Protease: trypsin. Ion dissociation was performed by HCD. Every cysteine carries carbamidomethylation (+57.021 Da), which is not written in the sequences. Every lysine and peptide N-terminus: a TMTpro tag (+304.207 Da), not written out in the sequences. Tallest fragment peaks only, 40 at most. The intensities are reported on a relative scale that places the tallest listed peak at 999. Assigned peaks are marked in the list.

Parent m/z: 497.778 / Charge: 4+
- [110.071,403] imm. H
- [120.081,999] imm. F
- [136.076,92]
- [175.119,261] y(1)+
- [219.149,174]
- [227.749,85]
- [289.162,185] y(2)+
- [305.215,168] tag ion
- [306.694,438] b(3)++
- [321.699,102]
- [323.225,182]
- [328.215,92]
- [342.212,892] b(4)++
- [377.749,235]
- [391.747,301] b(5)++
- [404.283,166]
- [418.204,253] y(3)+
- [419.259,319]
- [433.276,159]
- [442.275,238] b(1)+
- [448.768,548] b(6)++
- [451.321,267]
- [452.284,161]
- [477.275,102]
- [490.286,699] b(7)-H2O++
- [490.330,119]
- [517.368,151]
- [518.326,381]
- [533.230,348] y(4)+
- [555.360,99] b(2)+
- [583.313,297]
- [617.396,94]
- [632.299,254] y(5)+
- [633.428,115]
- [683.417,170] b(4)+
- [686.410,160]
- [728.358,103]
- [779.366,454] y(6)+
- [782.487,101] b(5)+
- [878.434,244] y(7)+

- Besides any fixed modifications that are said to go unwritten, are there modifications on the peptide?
  No modification to report.

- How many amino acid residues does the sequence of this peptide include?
  15 residues long.

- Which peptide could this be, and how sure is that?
  - HLGAVNTIVFVDENR, near certain

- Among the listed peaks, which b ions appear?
  b1, b2, b3, b4, b5 and b6.

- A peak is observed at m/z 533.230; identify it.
  It is y(4)+ at m/z 533.230: the last 4 residues (DENR), charge 1+.

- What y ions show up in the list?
  y1, y2, y3, y4, y5, y6 and y7.